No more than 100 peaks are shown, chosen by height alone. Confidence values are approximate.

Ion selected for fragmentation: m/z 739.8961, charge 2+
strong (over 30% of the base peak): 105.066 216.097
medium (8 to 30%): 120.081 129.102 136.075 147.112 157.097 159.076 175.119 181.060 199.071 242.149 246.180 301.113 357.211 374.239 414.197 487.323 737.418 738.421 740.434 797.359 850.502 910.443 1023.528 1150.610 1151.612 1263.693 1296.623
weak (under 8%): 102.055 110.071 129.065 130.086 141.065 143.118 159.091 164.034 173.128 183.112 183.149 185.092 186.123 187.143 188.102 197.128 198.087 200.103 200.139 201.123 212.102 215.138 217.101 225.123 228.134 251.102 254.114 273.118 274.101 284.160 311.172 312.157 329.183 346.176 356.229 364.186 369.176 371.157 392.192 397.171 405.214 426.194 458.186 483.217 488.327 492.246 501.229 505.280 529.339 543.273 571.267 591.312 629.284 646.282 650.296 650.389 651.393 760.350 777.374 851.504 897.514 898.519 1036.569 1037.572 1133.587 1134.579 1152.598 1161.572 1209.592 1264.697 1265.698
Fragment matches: 129.10 (y1-H2O), 130.09 (y1-NH3), 136.08 (imm. Y), 147.11 (y1), 173.13 (int LS-CO), 183.11 (int LS-H2O), 188.10 (a2), 198.09 (b2-H2O), 199.07 (b2-NH3), 200.14 (int IN-CO), 201.12 (int LS), 216.10 (b2), 217.10 (b2+i), 228.13 (int IN), 242.15 (int QI), 246.18 (y2), 251.10 (int SY), 273.12 (int NE[+57.0215]-CO), 301.11 (int NE[+57.0215]), 311.17 (b3-H2O), 312.16 (b3-NH3), 329.18 (b3), 346.18 (int LSY-H2O), 356.23 (y3-H2O), 357.21 (y3-NH3), 364.19 (int LSY), 374.24 (y3), 405.21 (int YLQ), 414.20 (int INE[+57.0215]), 426.19 (b4-NH3), 487.32 (y4), 488.33 (y4+i), 492.25 (int SYLQ), 501.23 (int NE[+57.0215]LS), 629.28 (b5), 650.39 (y5), 651.39 (y5+i), 737.42 (y6), 738.42 (y6+i), 850.50 (y7), 851.50 (y7+i), 1036.57 (y8), 1037.57 (y8+i), 1133.59 (y9-NH3), 1150.61 (y9), 1151.61 (y9+i), 1263.69 (y10), 1264.70 (y10+i), 1265.70 (y10+2i)
Best match: SQINE[+57.0215]LSYLQVK
Est. probability: 0.90
Monoisotopic mass: 1477.7777 Da
Explained intensity: 60%
Bonds covered: 10 of 11
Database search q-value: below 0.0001
Precursor neutral mass: 1477.778 Da
Order not fixed by the main ion series: S1-Q2

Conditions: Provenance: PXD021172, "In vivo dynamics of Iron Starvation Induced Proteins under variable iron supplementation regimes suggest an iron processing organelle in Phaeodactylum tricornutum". Species: Phaeodactylum tricornutum. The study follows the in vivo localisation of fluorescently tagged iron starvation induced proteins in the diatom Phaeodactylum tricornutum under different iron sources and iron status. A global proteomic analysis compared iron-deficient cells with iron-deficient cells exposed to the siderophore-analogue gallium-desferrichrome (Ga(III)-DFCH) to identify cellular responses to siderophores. The sample: material: cells. The enzyme used for digestion was trypsin. Instrument = Q Exactive Plus.